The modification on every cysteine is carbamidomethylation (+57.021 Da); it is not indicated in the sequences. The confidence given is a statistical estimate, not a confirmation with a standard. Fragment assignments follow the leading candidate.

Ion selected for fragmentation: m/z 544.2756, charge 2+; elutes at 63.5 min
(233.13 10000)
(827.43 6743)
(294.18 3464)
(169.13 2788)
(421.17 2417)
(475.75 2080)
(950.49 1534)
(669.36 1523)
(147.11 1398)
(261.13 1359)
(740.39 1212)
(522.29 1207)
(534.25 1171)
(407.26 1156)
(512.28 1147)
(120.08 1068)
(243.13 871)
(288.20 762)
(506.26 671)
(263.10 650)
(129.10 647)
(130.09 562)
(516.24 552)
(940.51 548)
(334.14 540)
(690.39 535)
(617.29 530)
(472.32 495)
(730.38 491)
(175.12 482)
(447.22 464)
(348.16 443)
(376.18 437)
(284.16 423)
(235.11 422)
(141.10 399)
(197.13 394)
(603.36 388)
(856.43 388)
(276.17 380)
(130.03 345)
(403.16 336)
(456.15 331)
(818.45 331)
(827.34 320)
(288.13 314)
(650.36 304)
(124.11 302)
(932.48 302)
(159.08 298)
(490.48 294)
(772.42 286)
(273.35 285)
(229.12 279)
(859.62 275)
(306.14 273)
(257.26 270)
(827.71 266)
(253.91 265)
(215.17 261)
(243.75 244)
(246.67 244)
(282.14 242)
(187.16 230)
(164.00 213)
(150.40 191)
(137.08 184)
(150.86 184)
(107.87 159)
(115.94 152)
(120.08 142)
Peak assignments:
y(1) +K	147.11
y(2) +F	294.18
y(3) +I	407.26
y(4) +D	522.29
y(5) +F	669.36
y(6) +A	740.39
y(7) +S	827.43
y(8) +I	940.51
b(2) +M(ox)I	261.13
b(3) +S	348.16
y(1)-H2O	129.10
y(1)-NH3	130.09
y(2)-H2O	276.17
b(2)-CH4SO	197.13
b(3)-CH4SO	284.16
b(6)-CH4SO	617.29
b(7)-CH4SO	730.38
a(2)	233.13
p-CH4SO^2	512.28
int. SA	159.08
int. DI	229.12
int. FD-CO	235.11
int. FD	263.10
int. SAF-H2O	288.13
int. SAF	306.14
int. AFD	334.14
int. FDI	376.18
int. SAFD	421.17
int. AFDI	447.22
immonium F	120.08
Top hit: M(ox)ISAFDIFK, 99%
PTMs: oxidation on M1; Calculated mass: 1086.5420 Da; Matched intensity: 67%; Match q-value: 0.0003; Precursor neutral mass: 1086.537 Da; Order taken from the database: none

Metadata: Digestion was done with trypsin. The measurements used Orbitrap Fusion Lumos as the mass spectrometer and HCD for fragmentation.